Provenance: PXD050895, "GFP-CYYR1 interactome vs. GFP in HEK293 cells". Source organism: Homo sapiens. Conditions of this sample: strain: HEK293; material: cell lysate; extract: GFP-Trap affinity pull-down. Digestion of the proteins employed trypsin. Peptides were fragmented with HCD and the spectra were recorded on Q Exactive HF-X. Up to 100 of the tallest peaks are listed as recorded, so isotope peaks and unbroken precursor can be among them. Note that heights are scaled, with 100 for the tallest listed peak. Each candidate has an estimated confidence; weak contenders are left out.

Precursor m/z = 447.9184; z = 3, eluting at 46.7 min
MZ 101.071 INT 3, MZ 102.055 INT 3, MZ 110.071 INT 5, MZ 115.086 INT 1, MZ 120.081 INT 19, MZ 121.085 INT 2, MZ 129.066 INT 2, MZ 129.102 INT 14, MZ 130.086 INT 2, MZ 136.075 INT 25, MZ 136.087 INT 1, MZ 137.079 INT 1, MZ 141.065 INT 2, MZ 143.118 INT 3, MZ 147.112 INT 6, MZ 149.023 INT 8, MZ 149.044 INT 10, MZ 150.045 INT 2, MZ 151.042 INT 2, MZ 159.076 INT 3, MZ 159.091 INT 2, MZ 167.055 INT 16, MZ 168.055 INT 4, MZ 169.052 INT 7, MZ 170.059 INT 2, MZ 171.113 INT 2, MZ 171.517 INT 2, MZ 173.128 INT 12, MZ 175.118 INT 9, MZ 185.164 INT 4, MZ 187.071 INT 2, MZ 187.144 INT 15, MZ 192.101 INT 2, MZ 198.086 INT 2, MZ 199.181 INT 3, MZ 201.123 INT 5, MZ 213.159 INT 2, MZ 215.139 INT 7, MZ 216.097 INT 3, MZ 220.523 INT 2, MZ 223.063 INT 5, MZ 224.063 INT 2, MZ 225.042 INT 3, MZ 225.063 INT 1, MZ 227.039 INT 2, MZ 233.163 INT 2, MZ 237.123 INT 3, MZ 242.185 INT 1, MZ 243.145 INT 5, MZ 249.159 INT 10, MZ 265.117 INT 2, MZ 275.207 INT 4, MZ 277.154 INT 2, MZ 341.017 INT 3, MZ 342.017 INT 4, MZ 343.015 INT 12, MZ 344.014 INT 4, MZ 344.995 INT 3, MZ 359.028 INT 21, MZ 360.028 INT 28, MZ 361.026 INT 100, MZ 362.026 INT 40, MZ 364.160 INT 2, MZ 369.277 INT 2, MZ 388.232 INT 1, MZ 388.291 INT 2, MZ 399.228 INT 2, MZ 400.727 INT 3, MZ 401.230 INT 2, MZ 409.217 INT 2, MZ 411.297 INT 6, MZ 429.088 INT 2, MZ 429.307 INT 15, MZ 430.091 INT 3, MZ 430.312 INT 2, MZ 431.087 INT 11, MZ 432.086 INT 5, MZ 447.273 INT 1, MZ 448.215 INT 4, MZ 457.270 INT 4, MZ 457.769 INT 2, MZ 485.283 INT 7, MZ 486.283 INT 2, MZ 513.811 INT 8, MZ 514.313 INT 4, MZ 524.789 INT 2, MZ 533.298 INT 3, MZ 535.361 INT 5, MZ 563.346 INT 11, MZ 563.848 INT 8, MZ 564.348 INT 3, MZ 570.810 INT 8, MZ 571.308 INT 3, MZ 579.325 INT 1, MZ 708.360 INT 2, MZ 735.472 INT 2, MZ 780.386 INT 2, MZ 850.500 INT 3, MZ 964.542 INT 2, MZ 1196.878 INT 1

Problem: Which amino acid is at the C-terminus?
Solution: Residue: lysine (K).

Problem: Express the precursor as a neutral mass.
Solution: 1340.733 Da, the result of (m/z minus 1.00728) times 3.

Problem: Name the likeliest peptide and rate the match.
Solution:
#1 LYTNDSIFLKK (prob. 99%)

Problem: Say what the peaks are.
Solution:
- 147.112: y1
- 275.207: y2
- 388.291: y3
- 535.361: y4
- 735.472: y6
- 850.500: y7
- 964.542: y8
- 533.298: y9++
- 277.154: b2
- 129.102: y1-H2O
- 130.086: y1-NH3
- 524.789: y9-NH3++
- 249.159: a2
- 120.081: immonium F
- 136.075: immonium Y
- 121.085: immonium F 13C
- 137.079: immonium Y 13C

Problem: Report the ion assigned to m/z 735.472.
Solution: The peak at m/z 735.472 belongs to y6, i.e. the last 6 residues (SIFLKK), charge 1+.

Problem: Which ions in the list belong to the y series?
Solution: y1, y2, y3, y4, y6, y7, y8 and y9.